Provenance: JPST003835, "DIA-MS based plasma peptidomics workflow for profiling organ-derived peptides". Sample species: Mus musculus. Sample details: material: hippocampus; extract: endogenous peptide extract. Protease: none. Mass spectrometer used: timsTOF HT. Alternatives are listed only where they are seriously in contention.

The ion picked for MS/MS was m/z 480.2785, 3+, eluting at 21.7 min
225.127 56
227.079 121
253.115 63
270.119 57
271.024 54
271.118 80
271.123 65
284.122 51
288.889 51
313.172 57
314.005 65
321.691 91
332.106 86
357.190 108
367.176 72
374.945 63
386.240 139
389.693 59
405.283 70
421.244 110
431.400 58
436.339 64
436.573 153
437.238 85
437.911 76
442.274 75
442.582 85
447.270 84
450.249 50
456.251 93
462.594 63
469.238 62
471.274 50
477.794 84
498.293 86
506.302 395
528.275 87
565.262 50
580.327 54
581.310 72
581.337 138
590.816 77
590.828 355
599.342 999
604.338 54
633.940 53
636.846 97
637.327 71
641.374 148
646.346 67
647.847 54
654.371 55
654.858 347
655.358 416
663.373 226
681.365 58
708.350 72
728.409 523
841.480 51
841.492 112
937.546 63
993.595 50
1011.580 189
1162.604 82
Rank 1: LQWGLLSTHQKK (almost certain, 99%)
Chemical formula: C66H107N19O17
Calculated mass: 1437.8092 Da
Bond coverage: 7 of 11
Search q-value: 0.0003
Residues whose order the peaks leave open: T8-K12
Annotation:
- y5, 641.374
- y6, 728.409
- y7, 841.492
- y7++, 421.244
- y8++, 477.794
- y9, 1011.580
- y9++, 506.302
- y10++, 599.342
- y11++, 663.373
- y11+++, 442.582
- y3-NH3, 386.240
- y8-NH3, 937.546
- y9-H2O, 993.595
- y10-NH3++, 590.828
- y11-H2O++, 654.371
- y11-NH3++, 654.858
- b2-NH3, 225.127
- b5-H2O, 580.327
- b5-NH3, 581.310
- internal-WGL, 357.190
- internal-THQ, 367.176
- y11-NH3++ 13C, 655.358